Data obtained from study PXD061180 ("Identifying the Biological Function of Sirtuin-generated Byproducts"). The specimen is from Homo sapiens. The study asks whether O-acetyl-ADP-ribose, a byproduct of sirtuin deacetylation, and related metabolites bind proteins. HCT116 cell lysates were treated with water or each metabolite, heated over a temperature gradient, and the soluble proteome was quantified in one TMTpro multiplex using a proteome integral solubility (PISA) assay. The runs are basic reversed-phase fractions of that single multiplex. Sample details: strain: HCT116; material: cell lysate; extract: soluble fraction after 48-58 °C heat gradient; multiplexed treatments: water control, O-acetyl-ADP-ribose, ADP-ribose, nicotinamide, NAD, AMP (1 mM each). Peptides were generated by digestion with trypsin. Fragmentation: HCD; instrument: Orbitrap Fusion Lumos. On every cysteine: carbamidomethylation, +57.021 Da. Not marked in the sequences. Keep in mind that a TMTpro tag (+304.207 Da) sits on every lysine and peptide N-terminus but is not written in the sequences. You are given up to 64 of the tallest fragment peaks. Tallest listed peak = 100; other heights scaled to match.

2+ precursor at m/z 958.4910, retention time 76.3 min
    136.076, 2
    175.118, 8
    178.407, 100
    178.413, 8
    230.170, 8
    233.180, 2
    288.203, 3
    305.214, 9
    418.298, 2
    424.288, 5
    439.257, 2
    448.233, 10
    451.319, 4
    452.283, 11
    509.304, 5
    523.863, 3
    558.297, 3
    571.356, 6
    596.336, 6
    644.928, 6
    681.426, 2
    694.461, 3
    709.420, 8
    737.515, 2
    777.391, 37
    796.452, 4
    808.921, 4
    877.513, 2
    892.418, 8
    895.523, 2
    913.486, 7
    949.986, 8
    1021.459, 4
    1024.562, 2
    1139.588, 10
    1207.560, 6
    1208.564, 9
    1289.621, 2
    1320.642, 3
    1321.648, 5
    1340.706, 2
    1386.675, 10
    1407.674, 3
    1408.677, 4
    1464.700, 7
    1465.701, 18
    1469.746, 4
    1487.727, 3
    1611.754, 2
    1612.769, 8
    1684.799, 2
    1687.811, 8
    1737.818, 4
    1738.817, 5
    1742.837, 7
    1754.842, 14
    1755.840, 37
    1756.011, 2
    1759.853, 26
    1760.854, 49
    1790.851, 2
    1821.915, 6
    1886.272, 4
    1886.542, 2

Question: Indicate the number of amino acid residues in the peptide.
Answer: Residue count: 14.

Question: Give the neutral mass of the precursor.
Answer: From (m/z − 1.00728) × 2 we get 1914.967 Da.

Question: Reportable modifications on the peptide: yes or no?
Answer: Negative.

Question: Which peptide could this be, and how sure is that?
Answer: FGSLSVEDSLECLR [99%]

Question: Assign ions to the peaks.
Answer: 175.118 [y1], 288.203 [y2], 305.214 [intact tag], 424.288 [a1], 448.233 [y3], 452.283 [b1], 509.304 [b2], 596.336 [b3], 681.426 [a4], 709.420 [b4], 777.391 [y6], 796.452 [b5], 877.513 [b6-H2O], 892.418 [y7], 895.523 [b6], 1021.459 [y8], 1024.562 [b7], 1139.588 [b8], 1207.560 [y10], 1208.564 [y10 iso1], 1320.642 [y11], 1407.674 [y12], 1408.677 [y12 iso1], 1464.700 [y13]

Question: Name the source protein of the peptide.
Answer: Clathrin heavy chain 1 (CLTC, Q00610), residues 655 to 668.

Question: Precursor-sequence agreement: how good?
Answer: The calculated m/z is 958.4914, so the error is -0.4 ppm.